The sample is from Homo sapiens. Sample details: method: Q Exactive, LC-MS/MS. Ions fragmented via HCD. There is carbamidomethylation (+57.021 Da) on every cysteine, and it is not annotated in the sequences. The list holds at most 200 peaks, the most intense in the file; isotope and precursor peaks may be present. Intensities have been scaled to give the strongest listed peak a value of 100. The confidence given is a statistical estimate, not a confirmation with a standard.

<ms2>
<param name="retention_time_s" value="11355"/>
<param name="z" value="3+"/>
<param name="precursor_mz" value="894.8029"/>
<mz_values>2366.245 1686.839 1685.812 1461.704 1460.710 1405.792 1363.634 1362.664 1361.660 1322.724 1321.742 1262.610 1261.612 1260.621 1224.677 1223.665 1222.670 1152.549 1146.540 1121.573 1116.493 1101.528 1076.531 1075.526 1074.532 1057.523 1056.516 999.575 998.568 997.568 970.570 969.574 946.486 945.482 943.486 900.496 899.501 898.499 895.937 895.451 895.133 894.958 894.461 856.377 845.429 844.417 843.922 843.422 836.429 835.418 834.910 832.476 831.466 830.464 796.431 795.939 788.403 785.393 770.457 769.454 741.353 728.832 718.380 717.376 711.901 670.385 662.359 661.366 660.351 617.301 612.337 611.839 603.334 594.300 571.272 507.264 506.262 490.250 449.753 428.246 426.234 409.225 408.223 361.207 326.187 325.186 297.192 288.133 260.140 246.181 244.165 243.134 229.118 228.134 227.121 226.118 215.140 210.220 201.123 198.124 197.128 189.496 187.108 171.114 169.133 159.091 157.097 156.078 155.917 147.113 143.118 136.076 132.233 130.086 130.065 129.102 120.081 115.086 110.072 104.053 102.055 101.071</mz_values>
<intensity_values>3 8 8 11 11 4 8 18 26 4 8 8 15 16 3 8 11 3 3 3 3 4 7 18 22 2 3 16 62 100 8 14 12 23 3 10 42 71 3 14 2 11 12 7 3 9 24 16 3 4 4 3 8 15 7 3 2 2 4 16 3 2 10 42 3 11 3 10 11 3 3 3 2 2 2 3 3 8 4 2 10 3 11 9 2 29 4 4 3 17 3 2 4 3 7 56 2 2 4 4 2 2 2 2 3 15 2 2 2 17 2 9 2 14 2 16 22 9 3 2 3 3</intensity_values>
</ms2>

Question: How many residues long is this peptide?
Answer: Residues: 24.

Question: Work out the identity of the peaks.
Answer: 147.113 [y1], 246.181 [y2], 361.207 [y3], 490.250 [y4], 603.334 [y5], 660.351 [y6], 717.376 [y7], 830.464 [y8], 945.482 [y9], 1074.532 [y10], 1260.621 [y11], 1361.660 [y12], 1460.710 [y13], 1685.812 [y15], 843.422 [y15^2+], 670.385 [b6], 769.454 [b7], 898.499 [b8], 449.753 [b8^2+], 997.568 [b9], 1222.670 [b11], 611.839 [b11^2+], 1321.742 [b12], 661.366 [b12^2+], 711.901 [b13^2+], 129.102 [y1-18], 130.086 [y1-17], 1056.516 [y10-18], 834.910 [y15-17^2+], 795.939 [b14-18^2+], 796.431 [b14-17^2+], 969.574 [a9], 143.118 [internal IG-28], 169.133 [internal VP-28], 171.114 [internal IG], 197.128 [internal VP], 198.124 [internal PQ-28], 201.123 [internal TV], 215.140 [internal LE-28], 226.118 [internal PQ], 228.134 [internal QV], 229.118 [internal VE], 243.134 [internal LE], 260.140 [internal TW-28], 288.133 [internal TW], 325.186 [internal VPQ], 426.234 [internal PQVT], 741.353 [internal PQVTWE], 101.071 [Q immonium], 102.055 [E immonium], 159.091 [W immonium], 227.121 [internal PQ 13C], 326.187 [internal VPQ 13C], 612.337 [b11^2+ 13C], 718.380 [y7 13C], 770.457 [b7 13C], 831.466 [y8 13C], 832.476 [y8 13C2], 835.418 [y15-17^2+ 13C], 843.922 [y15^2+ 13C], 844.417 [y15^2+ 13C2], 899.501 [b8 13C], 900.496 [b8 13C2], 946.486 [y9 13C], 970.570 [a9 13C], 998.568 [b9 13C], 999.575 [b9 13C2], 1057.523 [y10-18 13C], 1075.526 [y10 13C], 1076.531 [y10 13C2], 1223.665 [b11 13C], 1224.677 [b11 13C2], 1362.664 [y12 13C], 1461.704 [y13 13C]

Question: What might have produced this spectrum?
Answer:
* ALRETVVEVPQVTWEDIGGLEDVK (0.99)

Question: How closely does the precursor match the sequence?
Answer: The expected m/z is 894.8043, making the error -1.6 ppm.

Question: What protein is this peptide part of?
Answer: Transitional endoplasmic reticulum ATPase (VCP, P55072), residues 463 to 486.